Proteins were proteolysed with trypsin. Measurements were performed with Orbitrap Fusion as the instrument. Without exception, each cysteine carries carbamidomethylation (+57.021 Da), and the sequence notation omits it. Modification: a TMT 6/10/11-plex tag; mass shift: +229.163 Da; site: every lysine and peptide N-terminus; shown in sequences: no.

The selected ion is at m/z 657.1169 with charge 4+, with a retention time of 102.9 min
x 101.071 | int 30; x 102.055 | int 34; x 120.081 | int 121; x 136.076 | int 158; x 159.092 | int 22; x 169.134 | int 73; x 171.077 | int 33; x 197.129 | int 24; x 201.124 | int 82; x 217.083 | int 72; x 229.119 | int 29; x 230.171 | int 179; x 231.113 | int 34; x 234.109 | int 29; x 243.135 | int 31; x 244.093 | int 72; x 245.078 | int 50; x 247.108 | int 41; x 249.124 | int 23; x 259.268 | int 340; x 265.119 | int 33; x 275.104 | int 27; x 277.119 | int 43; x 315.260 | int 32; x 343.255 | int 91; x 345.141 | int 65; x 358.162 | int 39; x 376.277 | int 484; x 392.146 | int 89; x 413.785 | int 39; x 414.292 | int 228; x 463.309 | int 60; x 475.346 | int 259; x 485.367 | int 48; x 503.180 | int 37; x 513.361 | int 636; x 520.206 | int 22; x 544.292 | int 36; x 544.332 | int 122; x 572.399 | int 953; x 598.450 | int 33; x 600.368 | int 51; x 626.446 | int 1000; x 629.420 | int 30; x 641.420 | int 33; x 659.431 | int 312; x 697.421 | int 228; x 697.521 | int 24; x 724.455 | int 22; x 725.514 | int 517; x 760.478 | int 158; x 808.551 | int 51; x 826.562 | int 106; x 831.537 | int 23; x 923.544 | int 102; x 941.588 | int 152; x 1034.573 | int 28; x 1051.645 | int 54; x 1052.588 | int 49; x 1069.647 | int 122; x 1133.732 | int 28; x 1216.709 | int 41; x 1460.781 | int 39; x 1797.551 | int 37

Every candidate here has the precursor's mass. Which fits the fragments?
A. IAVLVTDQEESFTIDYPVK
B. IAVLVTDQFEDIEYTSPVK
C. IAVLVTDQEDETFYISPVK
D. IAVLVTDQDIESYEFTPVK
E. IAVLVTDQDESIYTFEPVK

B; IAVLVTDQFEDIEYTSPVK.

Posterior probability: 0.99
Marked peaks: {"y1": 376.28, "y2": 475.35, "y3": 572.40, "y4": 659.43, "y5": 760.48, "y6": 923.54, "y7": 1052.59, "b1": 343.26, "b2": 414.29, "b3": 513.36, "b4": 626.45, "b5": 725.51, "b6": 826.56, "b7": 941.59, "b8": 1069.65, "b9": 1216.71, "b11": 1460.78, "y4-H2O": 641.42, "y7-H2O": 1034.57, "b6-H2O": 808.55, "b8-H2O": 1051.65, "a1": 315.26, "a3": 485.37, "a4": 598.45, "a5": 697.52, "int. PV-CO": 169.13, "int. PV": 197.13, "int. VT": 201.12, "int. TD": 217.08, "int. DI": 229.12, "int. IE": 243.14, "int. DQ": 244.09, "int. ED": 245.08, "int. YT-H2O": 247.11, "int. FE-CO": 249.12, "int. YT": 265.12, "int. FE": 277.12, "int. TDQ": 345.14, "int. EDI": 358.16, "int. FED": 392.15, "int. DQFE": 520.21, "imm Q": 101.07, "imm E": 102.06, "imm F": 120.08, "imm Y": 136.08, "whole tag": 230.17}